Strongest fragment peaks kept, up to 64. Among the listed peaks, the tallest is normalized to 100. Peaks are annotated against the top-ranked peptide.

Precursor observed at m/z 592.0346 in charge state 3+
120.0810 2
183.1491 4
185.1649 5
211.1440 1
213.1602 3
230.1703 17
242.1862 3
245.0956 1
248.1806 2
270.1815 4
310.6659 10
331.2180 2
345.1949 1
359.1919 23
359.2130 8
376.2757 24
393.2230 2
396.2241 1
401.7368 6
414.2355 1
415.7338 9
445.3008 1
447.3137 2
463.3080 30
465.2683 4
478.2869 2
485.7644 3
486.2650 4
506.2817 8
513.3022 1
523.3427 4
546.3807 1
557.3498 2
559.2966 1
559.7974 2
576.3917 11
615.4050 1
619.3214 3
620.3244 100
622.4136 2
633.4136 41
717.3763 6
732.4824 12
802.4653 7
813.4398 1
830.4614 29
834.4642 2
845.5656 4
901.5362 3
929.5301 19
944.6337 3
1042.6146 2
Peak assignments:
m/z 120.0810: imm. F
m/z 183.1491: int(PL-CO)
m/z 185.1649: int(LV-CO)
m/z 211.1440: int(PL)
m/z 213.1602: int(LV)
m/z 230.1703: intact tag
m/z 270.1815: int(IVG)
m/z 331.2180: a(1)
m/z 359.2130: b(1)
m/z 376.2757: y(1)
m/z 445.3008: y(2)-H2O
m/z 463.3080: y(2)
m/z 478.2869: a(2)
m/z 506.2817: b(2)
m/z 576.3917: y(3)
m/z 615.4050: y(4)-H2O
m/z 620.3244: b(3)
m/z 633.4136: y(4)
m/z 717.3763: b(4)
m/z 732.4824: y(5)
m/z 802.4653: a(5)
m/z 813.4398: b(5)-NH3
m/z 830.4614: b(5)
m/z 845.5656: y(6)
m/z 901.5362: a(6)
m/z 929.5301: b(6)
m/z 944.6337: y(7)
m/z 1042.6146: b(7)
Suggested sequence: [TMT6plex]-EFNPLVIVGLSK[TMT6plex]
Est. probability: 0.99
Molecular formula: C78[13C]8H142N16[15N]2O21
Calculated mass: 1773.0806 Da
Explained intensity: 80%
Cleavages seen: 11 of 11
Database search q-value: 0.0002
Protein match: Coagulation factor V (F5, P12259)
Position in protein: 1506-1517
Neutral mass: 1773.082 Da
Residues the ladder does not order: none

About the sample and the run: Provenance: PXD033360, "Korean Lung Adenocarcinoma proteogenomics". Organism of origin: Homo sapiens. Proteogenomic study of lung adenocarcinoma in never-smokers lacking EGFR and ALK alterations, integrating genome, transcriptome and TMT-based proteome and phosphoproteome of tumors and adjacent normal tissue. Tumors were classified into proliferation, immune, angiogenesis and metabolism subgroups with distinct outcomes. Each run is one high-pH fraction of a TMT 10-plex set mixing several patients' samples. Sample details: material: lung tissue; clinical group: never-smoker lung adenocarcinoma without EGFR or ALK alteration; extract: tryptic peptides, high-pH reversed-phase fraction, global proteome; fraction: 1. Digestion protease: trypsin. Acquired on Q Exactive with HCD.